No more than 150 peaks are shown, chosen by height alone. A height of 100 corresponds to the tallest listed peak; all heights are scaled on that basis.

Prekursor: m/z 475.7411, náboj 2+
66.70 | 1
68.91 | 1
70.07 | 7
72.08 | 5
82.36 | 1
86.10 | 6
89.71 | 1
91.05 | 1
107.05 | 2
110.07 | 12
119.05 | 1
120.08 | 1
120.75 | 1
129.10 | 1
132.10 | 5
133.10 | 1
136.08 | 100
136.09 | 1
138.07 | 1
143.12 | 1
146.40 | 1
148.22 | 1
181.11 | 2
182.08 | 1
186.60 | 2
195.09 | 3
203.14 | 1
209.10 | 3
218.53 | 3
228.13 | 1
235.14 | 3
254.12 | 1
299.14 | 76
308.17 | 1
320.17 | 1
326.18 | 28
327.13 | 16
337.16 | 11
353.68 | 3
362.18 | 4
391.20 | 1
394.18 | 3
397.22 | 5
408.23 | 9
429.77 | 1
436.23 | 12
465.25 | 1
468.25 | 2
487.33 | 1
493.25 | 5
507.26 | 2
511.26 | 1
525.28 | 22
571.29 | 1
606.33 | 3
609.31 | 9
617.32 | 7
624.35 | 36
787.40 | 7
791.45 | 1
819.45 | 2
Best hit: YYVGAAHGL (almost certain, 99%)
Modified residues: none | Molecular formula: C45H63N11O12 | Calculated monoisotopic mass: 949.4658 Da | Precursor mass error: +2.0 ppm | Protein match: Glutathione S-transferase LANCL1 (LANCL1, O43813) | Position in protein: 213-221 | Species: Homo sapiens | Neutral mass: 949.468 Da | Residues whose order the peaks leave open: H7-G8
Peak assignments: 72.08: V immonium, 86.10: L/I immonium, 110.07: H immonium, 132.10: y1, 133.10: y1 M+1, 136.08: Y immonium, 181.11: int(AH-CO), 195.09: int(HG), 209.10: int(AH), 299.14: a2, 308.17: y3-H2O, 326.18: y3, 327.13: b2, 337.16: int(GAAH), 397.22: y4, 468.25: y5, 525.28: y6, 624.35: y7, 787.40: y8

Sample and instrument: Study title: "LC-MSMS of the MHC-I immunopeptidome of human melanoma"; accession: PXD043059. Taxon: Homo sapiens. Sample details: extract: MHC class I immunoprecipitated peptides. Peptides analyzed as is, no protease digest. Spectrometer: orbitrap.